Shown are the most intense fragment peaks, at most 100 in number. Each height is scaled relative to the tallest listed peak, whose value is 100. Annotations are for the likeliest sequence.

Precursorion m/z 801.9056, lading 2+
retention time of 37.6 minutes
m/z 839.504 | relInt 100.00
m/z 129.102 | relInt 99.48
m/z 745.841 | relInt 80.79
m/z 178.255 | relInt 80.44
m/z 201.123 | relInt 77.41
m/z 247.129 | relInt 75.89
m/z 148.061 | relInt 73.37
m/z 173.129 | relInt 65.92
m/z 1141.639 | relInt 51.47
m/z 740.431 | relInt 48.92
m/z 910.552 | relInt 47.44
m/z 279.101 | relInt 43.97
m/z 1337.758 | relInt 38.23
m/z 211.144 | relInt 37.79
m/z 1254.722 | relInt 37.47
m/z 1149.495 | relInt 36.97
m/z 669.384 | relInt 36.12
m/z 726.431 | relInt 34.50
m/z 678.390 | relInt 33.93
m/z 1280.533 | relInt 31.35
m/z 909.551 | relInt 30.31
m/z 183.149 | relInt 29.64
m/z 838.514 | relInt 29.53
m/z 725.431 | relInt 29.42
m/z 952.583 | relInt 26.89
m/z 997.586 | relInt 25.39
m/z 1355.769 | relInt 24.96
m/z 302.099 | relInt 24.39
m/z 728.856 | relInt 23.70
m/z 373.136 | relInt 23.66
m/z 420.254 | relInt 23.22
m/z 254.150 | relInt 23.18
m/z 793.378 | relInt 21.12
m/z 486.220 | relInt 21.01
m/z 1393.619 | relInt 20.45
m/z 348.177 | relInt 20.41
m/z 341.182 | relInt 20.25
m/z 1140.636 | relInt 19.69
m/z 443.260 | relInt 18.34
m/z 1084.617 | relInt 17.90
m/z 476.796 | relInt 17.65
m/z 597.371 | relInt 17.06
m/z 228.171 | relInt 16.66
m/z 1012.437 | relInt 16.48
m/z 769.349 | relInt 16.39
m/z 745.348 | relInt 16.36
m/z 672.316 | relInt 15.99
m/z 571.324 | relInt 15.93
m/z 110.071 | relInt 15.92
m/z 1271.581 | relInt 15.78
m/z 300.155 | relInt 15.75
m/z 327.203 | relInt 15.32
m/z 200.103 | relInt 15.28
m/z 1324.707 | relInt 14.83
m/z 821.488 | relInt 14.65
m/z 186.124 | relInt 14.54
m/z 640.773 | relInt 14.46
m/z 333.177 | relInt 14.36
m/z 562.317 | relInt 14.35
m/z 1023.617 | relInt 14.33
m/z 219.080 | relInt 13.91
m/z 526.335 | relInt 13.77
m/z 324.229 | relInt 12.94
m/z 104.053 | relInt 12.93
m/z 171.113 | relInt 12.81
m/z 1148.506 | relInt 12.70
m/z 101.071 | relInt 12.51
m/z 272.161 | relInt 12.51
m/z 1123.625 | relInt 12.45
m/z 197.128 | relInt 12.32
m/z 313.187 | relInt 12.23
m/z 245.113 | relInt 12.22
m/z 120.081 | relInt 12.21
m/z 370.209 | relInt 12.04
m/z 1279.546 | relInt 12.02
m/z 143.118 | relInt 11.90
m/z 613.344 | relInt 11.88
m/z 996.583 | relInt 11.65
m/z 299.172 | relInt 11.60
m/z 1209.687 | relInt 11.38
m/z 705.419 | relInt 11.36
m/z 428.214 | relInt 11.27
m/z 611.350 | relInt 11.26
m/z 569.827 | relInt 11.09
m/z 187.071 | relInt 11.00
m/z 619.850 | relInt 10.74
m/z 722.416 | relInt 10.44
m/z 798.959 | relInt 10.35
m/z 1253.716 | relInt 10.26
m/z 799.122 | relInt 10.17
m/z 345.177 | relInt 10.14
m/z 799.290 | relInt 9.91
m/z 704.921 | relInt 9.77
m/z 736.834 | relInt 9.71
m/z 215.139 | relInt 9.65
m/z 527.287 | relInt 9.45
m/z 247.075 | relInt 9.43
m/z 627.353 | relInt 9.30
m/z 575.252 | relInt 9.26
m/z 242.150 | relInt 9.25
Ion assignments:
148.061: y1 +E
279.101: y2 +M
171.113: b2 +LG
443.260: b5 +GKS
627.353: b7 +PS
740.431: b8 +I
839.504: b9 +V
420.254: b9^2+
952.583: b10 +L
476.796: b10^2+
1023.617: b11 +A
569.827: b12^2+ +D
1209.687: b13 +A
1324.707: b14 +D
722.416: b8-18
821.488: b9-18
143.118: a2
300.155: internal-LAD
302.099: internal-DAD
313.187: internal-KSP
370.209: internal-GKSP
373.136: internal-ADAD
104.053: imm(M)
Putative peptide: LGGKSPSIVLADADME (prob. 99%)
PTMs: none
Chemical formula: C68H115N17O25S
Monoisotopic mass: 1601.7971 Da
Backbone bonds with an ion: 11 of 15
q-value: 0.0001
From protein: Aldehyde dehydrogenase X, mitochondrial (ALDH1B1, P30837)
Residues: 286-301
Organism: Homo sapiens
Neutral mass: 1601.797 Da
Order not fixed by the main ion series: L1-G2, G3-S5, P6-S7

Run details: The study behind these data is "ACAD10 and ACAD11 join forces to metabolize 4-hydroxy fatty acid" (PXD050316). Sample: Homo sapiens. The study examines how ACAD10 and ACAD11 metabolize 4-hydroxy fatty acids and how ACAD10 is internally cleaved during maturation. This dataset contains proteomic analysis of HA-tagged ACAD10 pulled down from HepG2 cells, used to map the internal cleavage site of ACAD10 by searching with trypsin or GluC (semi-specific) digestion settings. The sample: material: cell lysate affinity pull-down; extract: anti-HA pull-down. The protease here was Glu-C. The mass spectrometer used was Orbitrap Fusion Lumos, with HCD as the fragmentation method.